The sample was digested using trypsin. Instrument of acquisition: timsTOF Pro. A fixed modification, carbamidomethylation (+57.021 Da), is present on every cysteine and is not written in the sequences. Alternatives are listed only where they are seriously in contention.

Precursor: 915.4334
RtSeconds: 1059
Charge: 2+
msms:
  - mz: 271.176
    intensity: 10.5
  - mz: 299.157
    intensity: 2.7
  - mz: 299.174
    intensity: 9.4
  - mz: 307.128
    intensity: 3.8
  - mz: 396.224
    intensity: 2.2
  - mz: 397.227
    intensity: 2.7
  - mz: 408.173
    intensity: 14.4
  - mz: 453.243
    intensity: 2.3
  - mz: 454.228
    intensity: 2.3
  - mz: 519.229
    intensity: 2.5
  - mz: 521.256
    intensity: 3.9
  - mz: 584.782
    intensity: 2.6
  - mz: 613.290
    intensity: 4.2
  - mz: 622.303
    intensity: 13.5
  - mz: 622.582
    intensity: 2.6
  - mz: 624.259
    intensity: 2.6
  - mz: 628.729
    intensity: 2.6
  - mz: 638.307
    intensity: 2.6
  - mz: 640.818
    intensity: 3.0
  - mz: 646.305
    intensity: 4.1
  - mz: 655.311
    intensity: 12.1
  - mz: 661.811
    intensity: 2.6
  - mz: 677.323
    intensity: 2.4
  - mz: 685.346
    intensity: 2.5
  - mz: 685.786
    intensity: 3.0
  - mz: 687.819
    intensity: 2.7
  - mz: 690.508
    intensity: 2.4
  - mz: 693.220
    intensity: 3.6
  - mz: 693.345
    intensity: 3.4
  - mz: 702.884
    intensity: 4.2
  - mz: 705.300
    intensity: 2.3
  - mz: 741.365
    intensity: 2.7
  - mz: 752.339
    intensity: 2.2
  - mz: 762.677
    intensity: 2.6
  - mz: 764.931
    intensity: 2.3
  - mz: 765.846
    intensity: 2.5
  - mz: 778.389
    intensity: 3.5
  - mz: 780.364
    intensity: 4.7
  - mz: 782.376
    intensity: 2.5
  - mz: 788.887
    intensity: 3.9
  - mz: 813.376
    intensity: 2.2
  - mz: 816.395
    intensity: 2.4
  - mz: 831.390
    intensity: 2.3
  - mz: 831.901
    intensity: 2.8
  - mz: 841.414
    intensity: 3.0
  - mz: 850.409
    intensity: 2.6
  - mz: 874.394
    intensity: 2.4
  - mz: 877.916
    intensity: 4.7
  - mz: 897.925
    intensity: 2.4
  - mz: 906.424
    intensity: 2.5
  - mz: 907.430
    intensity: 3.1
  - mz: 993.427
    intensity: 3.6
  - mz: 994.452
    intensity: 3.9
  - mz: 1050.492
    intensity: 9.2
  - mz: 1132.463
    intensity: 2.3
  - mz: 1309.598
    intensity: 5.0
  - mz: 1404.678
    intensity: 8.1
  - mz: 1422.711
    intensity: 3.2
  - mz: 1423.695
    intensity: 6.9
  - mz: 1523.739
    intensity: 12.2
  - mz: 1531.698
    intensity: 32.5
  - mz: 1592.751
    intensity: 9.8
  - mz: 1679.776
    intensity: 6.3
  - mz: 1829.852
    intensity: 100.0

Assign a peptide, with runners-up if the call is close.
AAGVPGTHSGSGASATITSSGG - 99%

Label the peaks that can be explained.
prec at 1829.85, y18 at 1531.70, y5 at 408.17, y7 at 622.30, b18 at 1523.74, b16^2 at 655.31, a4 at 271.18, b19-H2O at 1592.75, b4 at 299.17, b13 at 1050.49, b17-H2O at 1404.68, b20-H2O at 1679.78, b16 at 1309.60, b21^2 at 877.92, y9 at 780.36, b16-H2O^2 at 646.31, y6 at 521.26, y4 at 307.13, b9 at 778.39, y8 at 693.35, b17 at 1422.71, prec-H2O^2 at 906.42, b6 at 453.24, b5 at 396.22

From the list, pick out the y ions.
y4, y5, y6, y7, y8, y9 and y18.

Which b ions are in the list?
b4, b5, b6, b9, b13, b16, b17, b18 and b21.

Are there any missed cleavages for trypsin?
Missed sites: 0.